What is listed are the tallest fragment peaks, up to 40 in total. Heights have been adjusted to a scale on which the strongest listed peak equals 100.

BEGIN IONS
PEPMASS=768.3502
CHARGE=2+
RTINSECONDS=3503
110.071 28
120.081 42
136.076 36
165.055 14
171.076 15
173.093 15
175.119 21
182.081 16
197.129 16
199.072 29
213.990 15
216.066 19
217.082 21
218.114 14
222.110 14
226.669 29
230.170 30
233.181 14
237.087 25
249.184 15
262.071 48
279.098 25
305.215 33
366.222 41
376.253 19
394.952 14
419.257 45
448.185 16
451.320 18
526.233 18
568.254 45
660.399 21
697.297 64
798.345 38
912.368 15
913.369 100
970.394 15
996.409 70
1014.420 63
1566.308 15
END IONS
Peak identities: 182.081 y1+ | 419.257 b1+ | 568.254 b2+ | 697.297 b3+ | 798.345 b4+ | 913.369 b5+ | 1014.420 b6+ | 279.098 y2-NH3+ | 996.409 b6-H2O+ | 199.072 internal TD-H2O | 217.082 internal TD | 136.076 imm. Y | 305.215 intact tag
Candidate sequences:
- [TMTpro]-NC[Methylthio]ETDTLINY (prob. 99%)
Molecular formula: C58[13C]7H103N13[15N]2O23S2
Matched intensity: 51%
Bonds covered: 7 of 9
Termini: one end was not made by the enzyme
Order not fixed by the main ion series: L7-N9

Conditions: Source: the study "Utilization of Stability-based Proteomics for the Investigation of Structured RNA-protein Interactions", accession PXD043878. Sample origin: Homo sapiens. Recorded for this sample: strain: LNCaP; material: nuclear lysate. Digested with trypsin. Instrument used: Orbitrap Exploris 480. Fragmentation used: HCD.